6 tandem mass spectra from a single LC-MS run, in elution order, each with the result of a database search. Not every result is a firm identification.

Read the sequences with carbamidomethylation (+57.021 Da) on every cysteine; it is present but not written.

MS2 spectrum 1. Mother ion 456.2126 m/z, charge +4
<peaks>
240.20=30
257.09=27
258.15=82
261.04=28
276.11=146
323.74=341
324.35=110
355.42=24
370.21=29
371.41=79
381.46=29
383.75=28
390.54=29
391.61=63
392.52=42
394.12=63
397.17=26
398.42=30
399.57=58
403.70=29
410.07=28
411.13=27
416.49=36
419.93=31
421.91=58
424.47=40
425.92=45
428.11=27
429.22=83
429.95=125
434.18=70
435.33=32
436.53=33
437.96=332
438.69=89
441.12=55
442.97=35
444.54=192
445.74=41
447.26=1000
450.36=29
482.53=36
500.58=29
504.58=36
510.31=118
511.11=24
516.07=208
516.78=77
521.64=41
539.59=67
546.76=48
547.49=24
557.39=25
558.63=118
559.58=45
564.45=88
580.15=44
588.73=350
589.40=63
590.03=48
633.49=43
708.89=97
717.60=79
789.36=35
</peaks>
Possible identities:
1) MEKPASTNSDDVRDEK (almost certain, 99%)
Elemental formula: C72H120N22O31S; Theoretical neutral mass: 1820.8211 Da; Backbone bonds with an ion: 6 of 15; Source protein: Glucose-6-phosphate 1-dehydrogenase (G6PD, P11413); Measured neutral mass: 1820.821 Da; Cleavage: one end was not made by the enzyme
Peak identities:
- 258.15: y2-H2O+
- 261.04: b2+
- 276.11: y2+
- 323.74: y5++
- 438.69: y7++
- 557.39: b5+
- 564.45: y15+++
- 588.73: b11++

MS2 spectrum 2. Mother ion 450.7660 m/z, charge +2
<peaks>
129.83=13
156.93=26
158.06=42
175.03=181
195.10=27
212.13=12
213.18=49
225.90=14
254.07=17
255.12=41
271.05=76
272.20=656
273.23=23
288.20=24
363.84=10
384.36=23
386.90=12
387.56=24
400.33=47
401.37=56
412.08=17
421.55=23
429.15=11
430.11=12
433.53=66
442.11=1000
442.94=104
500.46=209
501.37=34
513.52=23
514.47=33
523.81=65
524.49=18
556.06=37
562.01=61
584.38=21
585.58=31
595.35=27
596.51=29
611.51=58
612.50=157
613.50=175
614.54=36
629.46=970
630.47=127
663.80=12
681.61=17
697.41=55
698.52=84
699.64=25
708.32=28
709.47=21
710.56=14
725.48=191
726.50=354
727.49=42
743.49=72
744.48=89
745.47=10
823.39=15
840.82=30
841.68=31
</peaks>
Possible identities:
1) RN[Deamidated]ELVIR (highly likely, 90%)
Elemental formula: C38H69N13O12; Theoretical neutral mass: 899.5189 Da; Backbone bonds with an ion: 6 of 6; Source protein: Glucose-6-phosphate 1-dehydrogenase (G6PD, P11413); Measured neutral mass: 899.517 Da
Peak identities:
- 158.06: y1-NH3+
- 175.03: y1+
- 255.12: b2-NH3+
- 272.20: b2+
- 288.20: y2+
- 384.36: b3-NH3+
- 401.37: b3+
- 442.11: prec-H2O++
- 500.46: y4+
- 501.37: y4+ 13C
- 514.47: b4+
- 595.35: b5-H2O+
- 611.51: y5-H2O+
- 612.50: y5-NH3+
- 613.50: b5+
- 614.54: b5+ 13C
- 629.46: y5+
- 630.47: y5+ 13C
- 698.52: a6+
- 726.50: b6+
- 744.48: y6+
- 745.47: y6+ 13C

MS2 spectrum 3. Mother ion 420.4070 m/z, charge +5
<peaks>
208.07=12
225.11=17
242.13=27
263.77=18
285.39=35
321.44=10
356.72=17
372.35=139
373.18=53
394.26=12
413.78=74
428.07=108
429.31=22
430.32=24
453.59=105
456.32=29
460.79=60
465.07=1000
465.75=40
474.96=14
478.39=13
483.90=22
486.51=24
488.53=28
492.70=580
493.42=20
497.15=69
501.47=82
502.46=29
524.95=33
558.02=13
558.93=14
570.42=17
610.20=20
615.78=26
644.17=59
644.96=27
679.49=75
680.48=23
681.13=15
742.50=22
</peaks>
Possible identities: unidentified
Measured neutral mass: 2096.999 Da

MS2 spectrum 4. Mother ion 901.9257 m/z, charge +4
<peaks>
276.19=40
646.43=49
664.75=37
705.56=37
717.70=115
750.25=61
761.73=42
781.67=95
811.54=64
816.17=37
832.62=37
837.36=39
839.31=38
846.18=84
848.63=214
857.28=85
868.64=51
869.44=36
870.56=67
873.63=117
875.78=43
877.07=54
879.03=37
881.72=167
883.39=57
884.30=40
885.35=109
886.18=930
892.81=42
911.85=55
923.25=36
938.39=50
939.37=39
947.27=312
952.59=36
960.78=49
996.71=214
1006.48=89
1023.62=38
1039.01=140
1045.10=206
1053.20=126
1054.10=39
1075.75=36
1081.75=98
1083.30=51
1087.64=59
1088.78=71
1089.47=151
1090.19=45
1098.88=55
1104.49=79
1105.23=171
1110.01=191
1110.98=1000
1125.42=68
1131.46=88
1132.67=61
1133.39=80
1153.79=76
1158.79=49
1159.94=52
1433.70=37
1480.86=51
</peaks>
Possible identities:
1) DVMQN[Deamidated]HLLQM[Oxidation]LCLVAMEKPASTNSDDVRDEK (less likely, 30%)
2) DVMQ[Deamidated]NHLLQM[Oxidation]LCLVAMEKPASTNSDDVRDEK (less likely, 25%)
3) DVMQNHLLQM[Oxidation]LCLVAMEKPASTNSDDVRDEK with an M+1 precursor (less likely, 15%)
4) DVMQNHLLQM[Oxidation]LCLVAMEKPASTN[Deamidated]SDDVRDEK (less likely, 15%)
5) another sequence or form (less likely, 15%)
Source protein: Glucose-6-phosphate 1-dehydrogenase (G6PD, P11413); Measured neutral mass: 3603.674 Da
Peak identities (first sequence):
- 276.19: y2+
- 646.43: y5+
- 717.70: y13++
- 781.67: y14++
- 839.31: b7+
- 846.18: y15++
- 857.28: b14++
- 881.72: b23+++
- 885.35: y23+++
- 947.27: y17++
- 952.59: b8+
- 996.71: y18++
- 1006.48: y26+++
- 1053.20: y19++
- 1110.98: b29+++
- 1433.70: y13+

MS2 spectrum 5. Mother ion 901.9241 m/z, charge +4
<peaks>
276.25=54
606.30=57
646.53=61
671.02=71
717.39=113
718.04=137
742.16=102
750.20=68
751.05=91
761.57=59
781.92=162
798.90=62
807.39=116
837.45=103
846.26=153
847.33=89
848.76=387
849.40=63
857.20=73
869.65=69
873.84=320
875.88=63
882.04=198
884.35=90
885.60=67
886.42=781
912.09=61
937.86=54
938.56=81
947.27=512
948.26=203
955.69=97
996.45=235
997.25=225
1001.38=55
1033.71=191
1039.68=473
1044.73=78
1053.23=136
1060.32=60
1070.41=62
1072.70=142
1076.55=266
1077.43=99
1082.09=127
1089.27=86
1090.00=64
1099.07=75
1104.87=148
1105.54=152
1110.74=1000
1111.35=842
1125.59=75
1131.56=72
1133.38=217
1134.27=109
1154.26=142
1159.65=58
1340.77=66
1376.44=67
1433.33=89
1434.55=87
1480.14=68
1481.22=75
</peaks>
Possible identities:
1) DVM[Oxidation]QNHLLQMLCLVAMEKPASTN[Deamidated]SDDVRDEK (about even, 40%)
2) DVM[Oxidation]QN[Deamidated]HLLQMLCLVAMEKPASTNSDDVRDEK (less likely, 15%)
3) DVM[Oxidation]Q[Deamidated]NHLLQMLCLVAMEKPASTNSDDVRDEK (less likely, 15%)
4) DVM[Oxidation]QNHLLQ[Deamidated]MLCLVAMEKPASTNSDDVRDEK (less likely, 5%)
5) another sequence or form (less likely, 25%)
Measured neutral mass: 3603.667 Da
Peak identities (first sequence):
- 276.25: y2+
- 646.53: y5+
- 718.04: y13++
- 761.57: y6+
- 781.92: y14++
- 846.26: y15++
- 938.56: y17-H2O++
- 947.27: y17++
- 955.69: y25+++
- 1001.38: y26+++
- 1044.73: y19-H2O++
- 1060.32: y9-H2O+
- 1082.09: y28+++
- 1110.74: b29+++
- 1133.38: y20++
- 1376.44: y24++
- 1480.14: b26++

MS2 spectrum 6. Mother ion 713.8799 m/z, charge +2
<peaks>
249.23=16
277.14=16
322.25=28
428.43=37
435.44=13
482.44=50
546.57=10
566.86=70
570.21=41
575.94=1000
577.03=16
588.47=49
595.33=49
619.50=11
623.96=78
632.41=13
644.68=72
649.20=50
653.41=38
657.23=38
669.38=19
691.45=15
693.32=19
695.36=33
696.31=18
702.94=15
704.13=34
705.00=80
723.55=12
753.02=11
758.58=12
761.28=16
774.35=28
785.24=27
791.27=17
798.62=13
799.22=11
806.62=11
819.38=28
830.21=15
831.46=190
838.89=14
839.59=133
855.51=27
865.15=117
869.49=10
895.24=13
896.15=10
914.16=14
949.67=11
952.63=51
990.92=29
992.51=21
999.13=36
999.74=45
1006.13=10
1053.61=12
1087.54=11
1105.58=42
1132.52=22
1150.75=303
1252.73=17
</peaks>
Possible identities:
1) IYPTIWW[Dioxidation]LFR (highly likely, 85%)
2) another sequence or form (less likely, 15%)
Elemental formula: C73H99N15O15; Theoretical neutral mass: 1425.7445 Da; Backbone bonds with an ion: 6 of 9; Source protein: Glucose-6-phosphate 1-dehydrogenase (G6PD, P11413); Measured neutral mass: 1425.745 Da
Peak identities:
- 322.25: y2+
- 575.94: y8++
- 588.47: b5+
- 653.41: y4+
- 705.00: prec-H2O++
- 839.59: y5+
- 952.63: y6+
- 992.51: b7+
- 1105.58: b8+
- 1150.75: y8+

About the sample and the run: The sample analysed here came from Homo sapiens. Conditions of this sample: strain: HEK293T; material: Flag-immunopurified G6PD from cells; genotype: G6PD site-specific acetyl-lysine K408; extract: in-gel trypsin digest of G6PD band. Digestion protease: trypsin. Mass spectrometer LTQ Orbitrap, fragmentation CID. Fragment masses are of low resolution, good to about 0.5 m/z.